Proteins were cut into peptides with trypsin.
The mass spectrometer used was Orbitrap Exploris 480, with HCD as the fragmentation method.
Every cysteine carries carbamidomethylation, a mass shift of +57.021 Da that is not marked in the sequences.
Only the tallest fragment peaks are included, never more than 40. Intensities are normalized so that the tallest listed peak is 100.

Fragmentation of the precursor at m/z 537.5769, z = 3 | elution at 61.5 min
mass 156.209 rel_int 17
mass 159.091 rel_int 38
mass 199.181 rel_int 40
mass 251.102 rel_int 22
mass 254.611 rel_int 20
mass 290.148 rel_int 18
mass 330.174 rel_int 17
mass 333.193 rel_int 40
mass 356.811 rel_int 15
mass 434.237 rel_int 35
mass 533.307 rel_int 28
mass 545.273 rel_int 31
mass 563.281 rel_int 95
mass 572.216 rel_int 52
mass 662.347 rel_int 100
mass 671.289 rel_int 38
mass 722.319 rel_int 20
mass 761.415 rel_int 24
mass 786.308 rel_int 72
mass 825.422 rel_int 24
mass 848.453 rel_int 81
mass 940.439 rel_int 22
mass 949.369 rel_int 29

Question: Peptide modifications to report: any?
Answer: Yes, it carries oxidation on M1.

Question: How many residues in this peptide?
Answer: The peptide has 13 residues.

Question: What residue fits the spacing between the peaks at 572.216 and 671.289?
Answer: With a residue mass of 99.068, valine (V) matches the gap of 99.073.

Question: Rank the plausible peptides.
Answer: M[Oxidation]AHTDVDYVETWK
Reliability: high, 99%
Runners-up: none close

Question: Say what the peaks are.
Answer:
y2 333.193
y3 434.237
y4 563.281
y5 662.347
y6 825.422
y7 940.439
b5 572.216
b6 671.289
b7 786.308
b8 949.369
y4-H2O 545.273
imm. W 159.091